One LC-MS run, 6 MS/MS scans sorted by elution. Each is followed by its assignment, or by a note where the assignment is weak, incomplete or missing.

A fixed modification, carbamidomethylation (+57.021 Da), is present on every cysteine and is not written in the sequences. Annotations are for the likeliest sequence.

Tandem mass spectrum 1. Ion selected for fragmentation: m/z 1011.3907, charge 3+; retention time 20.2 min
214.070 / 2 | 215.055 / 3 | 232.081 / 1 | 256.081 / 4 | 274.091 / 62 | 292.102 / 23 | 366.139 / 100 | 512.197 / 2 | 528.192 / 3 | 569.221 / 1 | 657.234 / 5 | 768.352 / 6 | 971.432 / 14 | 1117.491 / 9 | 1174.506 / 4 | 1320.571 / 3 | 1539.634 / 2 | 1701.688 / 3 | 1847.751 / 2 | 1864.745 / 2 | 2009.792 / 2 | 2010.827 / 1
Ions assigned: no ion series assigned
Best candidate: unassigned

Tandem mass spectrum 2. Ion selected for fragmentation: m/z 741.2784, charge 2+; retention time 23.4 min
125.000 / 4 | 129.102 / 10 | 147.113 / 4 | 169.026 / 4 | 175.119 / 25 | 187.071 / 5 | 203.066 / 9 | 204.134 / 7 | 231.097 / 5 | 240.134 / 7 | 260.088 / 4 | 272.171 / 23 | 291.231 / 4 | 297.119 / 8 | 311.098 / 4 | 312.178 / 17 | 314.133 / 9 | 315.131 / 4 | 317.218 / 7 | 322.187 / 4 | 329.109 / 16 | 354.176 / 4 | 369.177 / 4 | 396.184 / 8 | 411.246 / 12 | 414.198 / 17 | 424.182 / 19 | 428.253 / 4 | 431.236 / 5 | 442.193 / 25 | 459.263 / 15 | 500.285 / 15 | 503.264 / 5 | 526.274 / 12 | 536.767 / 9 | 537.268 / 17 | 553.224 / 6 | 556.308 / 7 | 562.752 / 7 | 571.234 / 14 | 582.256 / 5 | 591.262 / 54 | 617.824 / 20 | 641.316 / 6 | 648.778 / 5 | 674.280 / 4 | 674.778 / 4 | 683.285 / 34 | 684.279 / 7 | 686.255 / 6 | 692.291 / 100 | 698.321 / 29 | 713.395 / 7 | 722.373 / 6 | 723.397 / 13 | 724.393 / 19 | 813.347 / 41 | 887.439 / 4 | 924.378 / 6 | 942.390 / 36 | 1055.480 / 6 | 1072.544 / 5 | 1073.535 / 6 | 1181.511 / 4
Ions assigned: no ion series assigned
Best candidate: not identified

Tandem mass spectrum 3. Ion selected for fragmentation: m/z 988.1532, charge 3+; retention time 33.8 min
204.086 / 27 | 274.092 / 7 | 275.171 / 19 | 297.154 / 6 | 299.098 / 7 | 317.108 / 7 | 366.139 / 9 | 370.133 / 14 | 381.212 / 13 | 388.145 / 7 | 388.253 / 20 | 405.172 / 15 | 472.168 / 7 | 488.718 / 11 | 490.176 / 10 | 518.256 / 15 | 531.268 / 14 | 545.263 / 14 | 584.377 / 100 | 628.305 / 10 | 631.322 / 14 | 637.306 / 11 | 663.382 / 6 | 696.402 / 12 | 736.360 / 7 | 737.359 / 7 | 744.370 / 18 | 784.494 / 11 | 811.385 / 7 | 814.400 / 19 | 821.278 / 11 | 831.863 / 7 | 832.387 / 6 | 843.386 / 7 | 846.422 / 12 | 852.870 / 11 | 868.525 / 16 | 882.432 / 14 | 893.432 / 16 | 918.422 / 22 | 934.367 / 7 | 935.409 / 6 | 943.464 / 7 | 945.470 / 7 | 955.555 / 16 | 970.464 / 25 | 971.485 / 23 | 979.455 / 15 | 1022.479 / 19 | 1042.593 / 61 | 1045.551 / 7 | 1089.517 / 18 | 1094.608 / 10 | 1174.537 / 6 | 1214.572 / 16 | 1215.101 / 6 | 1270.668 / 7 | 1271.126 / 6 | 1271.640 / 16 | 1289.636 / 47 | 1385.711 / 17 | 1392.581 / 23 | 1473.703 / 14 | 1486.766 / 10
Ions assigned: no ion series assigned
Best candidate: no reliable match

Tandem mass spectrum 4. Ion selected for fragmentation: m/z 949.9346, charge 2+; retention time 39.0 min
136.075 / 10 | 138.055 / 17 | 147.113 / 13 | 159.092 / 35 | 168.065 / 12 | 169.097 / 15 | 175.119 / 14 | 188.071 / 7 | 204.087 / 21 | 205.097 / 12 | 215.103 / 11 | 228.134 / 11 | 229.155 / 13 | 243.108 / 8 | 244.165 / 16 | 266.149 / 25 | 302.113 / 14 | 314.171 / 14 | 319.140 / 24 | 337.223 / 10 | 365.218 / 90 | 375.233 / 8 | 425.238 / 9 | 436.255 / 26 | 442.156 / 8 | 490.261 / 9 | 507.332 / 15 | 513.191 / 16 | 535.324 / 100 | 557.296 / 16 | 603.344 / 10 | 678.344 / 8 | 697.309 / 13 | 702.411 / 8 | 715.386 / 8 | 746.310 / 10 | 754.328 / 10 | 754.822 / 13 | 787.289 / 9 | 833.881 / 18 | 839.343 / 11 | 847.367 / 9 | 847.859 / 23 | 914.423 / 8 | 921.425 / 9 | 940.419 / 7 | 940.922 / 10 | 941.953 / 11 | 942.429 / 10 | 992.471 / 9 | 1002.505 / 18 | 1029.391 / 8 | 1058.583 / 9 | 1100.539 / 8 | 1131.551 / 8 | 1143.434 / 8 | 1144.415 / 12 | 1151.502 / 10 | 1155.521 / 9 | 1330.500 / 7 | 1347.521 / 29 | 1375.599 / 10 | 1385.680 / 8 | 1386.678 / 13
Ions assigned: no ion series assigned
Best candidate: unidentified

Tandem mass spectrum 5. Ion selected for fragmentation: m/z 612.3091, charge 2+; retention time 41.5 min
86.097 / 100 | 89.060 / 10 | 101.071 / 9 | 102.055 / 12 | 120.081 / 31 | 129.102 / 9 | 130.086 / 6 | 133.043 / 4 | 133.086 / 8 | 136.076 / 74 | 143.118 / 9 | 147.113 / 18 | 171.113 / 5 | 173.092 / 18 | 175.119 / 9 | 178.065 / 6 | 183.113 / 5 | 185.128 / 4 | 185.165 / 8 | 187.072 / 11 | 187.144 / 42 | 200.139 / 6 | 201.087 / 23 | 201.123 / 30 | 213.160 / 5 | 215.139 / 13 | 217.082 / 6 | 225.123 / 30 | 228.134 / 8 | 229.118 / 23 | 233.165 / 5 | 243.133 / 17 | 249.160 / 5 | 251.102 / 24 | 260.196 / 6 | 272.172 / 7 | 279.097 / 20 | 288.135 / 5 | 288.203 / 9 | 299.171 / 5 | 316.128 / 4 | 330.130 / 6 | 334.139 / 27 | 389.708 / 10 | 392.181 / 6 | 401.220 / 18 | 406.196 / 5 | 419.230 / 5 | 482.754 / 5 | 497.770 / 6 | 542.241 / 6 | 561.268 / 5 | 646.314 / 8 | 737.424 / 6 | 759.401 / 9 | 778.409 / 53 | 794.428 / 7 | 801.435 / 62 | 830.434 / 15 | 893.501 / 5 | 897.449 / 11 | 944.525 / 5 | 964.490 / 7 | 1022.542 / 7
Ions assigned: 86.097 [immonium L/I]; 147.113 [y1]; 102.055 [immonium E]; 129.102 [y1-H2O]; 101.071 [immonium Q]; 964.490 [y8]; 260.196 [y2]; 130.086 [y1-NH3]; 133.043 [immonium C(cam)]
Best candidate: KMSQEVCTLK
Confidence in the match: 45%
Looks chimeric with: DYIALNEDLR (2+, m/z 611.31): 175.119 [y1]; 279.097 [b2]; 288.203 [y2]; 392.181 [b3]; 646.314 [y5]; 759.401 [y6]; 830.434 [y7]

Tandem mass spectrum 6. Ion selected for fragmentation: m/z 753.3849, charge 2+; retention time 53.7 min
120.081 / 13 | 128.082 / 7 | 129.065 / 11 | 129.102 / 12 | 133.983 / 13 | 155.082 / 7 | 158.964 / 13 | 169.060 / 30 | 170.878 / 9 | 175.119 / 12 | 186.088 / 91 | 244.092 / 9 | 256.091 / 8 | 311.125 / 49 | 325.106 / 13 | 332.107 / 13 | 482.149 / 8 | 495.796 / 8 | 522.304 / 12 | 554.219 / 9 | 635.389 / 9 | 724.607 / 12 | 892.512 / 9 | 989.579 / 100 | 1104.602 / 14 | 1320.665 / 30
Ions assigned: 989.579 [y9]; 186.088 [b2]; 1320.665 [y12]; 169.060 [b2-NH3]; 1104.602 [y10]; 120.081 [immonium F]; 332.107 [internal SED]; 522.304 [y4]; 175.119 [y1]; 635.389 [y5]; 256.091 [b3-NH3]; 155.082 [internal PG]
Best candidate: GQSEDPGSLLSLFR
Confidence in the match: 95%
Mods: none
Calculated mass: 1504.7522 Da
Error: +2.0 ppm
Bond coverage: 6 of 13
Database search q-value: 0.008
From protein: Amino acid transporter heavy chain SLC3A2 (SLC3A2, P08195)
Species: Homo sapiens

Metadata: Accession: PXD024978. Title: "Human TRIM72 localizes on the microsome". The biological source of the sample is Homo sapiens. Conditions of this sample: strain: HEK293T; material: TRIM72-bound microvesicle fraction (size exclusion chromatography); genotype: overexpression of 2xStrep-tagged human TRIM72; time: 48 h after transfection; extract: streptactin affinity purification and size exclusion fraction, FASP digest. Proteolysis was carried out with trypsin. Acquisition: HCD on Q Exactive.